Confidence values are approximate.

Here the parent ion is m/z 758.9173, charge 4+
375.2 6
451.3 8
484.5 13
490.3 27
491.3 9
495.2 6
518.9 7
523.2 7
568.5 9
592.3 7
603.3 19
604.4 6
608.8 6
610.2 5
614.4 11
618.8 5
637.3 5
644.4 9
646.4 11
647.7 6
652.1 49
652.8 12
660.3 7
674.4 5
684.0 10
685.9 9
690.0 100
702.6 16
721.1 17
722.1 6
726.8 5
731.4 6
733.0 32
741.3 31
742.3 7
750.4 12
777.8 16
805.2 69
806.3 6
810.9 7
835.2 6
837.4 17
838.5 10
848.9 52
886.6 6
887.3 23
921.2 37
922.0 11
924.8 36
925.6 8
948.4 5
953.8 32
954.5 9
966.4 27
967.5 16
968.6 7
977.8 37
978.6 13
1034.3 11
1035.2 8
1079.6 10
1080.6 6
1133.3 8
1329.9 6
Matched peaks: y3 +ISR at 375.2, y4 +D at 490.3, y5 +L at 603.3, y6 +F at 750.4, y7 +S at 837.4, y8 +E at 966.4, y9 +I at 1079.6, b3++ +[TMTpro]-K[TMTpro]TE at 484.5, b5++ +PA at 568.5, b6++ +T at 618.8, b8++ +GF at 721.1, b9++ +I at 777.8, b10++ +D at 835.2, b12++ +GD at 921.2, b13++ +L at 977.8, b14++ +I at 1034.3, b19++ at 1329.9, y8-H2O at 948.4, y13-H2O++ at 731.4, y4 isotope at 491.3, y5 isotope at 604.4, y9 isotope at 1080.6
Peptide candidates:
1. [TMTpro]-K[TMTpro]TEPATGFIDGDLIESFLDISR [99%]
Calculated monoisotopic mass: 3031.6363 Da
Intensity explained: 30%
Backbone bonds with an ion: 14 of 21
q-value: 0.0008
Protein: DNA damage-binding protein 1 (DDB1, Q16531)
Residues: 1081-1102
Precursor neutral mass: 3031.640 Da
Order not shown by the fragments: K1-E3, P4-A5, G7-F8, G11-D12, I20-R22

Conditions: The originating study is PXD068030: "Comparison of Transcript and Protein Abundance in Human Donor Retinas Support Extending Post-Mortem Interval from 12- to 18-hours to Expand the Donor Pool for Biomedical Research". Sample from Homo sapiens. Retina punches were lysed in SDS/TEAB by bead beating and sonication, then S-Trap trypsin digested and TMTpro 16-plex labelled. The mixture was split into 20 online high-pH fractions, then run on low-pH 140-min RP LC on an Orbitrap Eclipse with SPS-MS3. Recorded for this sample: material: retina (macular punch inferior to fovea); mixed in multiplex: post-mortem interval 12 h and 18 h, 7 donors; fraction: high pH fraction 30% acetonitrile. Peptides were produced with trypsin as the protease. Fragmentation by CID; spectra measured on Orbitrap Eclipse. Fragments were measured at unit resolution, so match them within 0.5 m/z.